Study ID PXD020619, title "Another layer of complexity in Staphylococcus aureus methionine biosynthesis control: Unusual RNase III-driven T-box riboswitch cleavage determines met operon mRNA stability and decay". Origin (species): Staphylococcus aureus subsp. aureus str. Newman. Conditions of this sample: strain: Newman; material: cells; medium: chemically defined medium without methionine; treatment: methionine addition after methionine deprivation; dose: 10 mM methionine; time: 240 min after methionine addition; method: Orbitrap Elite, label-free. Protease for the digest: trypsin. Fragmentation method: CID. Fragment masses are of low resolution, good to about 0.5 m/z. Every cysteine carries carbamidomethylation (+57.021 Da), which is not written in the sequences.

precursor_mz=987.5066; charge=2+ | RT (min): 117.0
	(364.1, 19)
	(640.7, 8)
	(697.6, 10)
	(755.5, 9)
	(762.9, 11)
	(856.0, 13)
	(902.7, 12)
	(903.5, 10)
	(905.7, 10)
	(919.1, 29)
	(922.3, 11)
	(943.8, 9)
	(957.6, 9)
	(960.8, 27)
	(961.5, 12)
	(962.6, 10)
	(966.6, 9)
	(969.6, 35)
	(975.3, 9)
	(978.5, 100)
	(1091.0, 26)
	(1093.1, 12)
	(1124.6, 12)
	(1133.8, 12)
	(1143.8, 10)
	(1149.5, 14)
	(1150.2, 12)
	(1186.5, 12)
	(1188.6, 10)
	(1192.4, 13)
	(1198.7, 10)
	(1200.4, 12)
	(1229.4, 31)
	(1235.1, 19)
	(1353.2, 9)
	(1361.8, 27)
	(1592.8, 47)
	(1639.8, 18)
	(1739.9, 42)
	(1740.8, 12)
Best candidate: HPFEQFNLESSLIDAVK
ID confidence: 90%
Could also be: n/a
Formula: C90H136N22O28 | Theoretical neutral mass: 1972.9894 Da | Error: +4.7 ppm | Explained intensity: 46% | Backbone bonds with an ion: 6 of 16 | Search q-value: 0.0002 | Source protein: DEAD-box ATP-dependent RNA helicase CshB (cshB, A0A0H3KGR0) | Position in protein: 4-20 | Observed mass: 1972.999 Da | Order taken from the database: E4-F6, N7-L8, E9-S10, S11-K17
Identified fragments:
978.5: precursor-H2O^2
1592.8: y14
1739.9: y15
1229.4: b10
919.1: y16^2
364.1: b3-H2O
1639.8: b14-H2O
961.5: y9
1740.8: y15 13C
1124.6: b9-H2O
1188.6: y11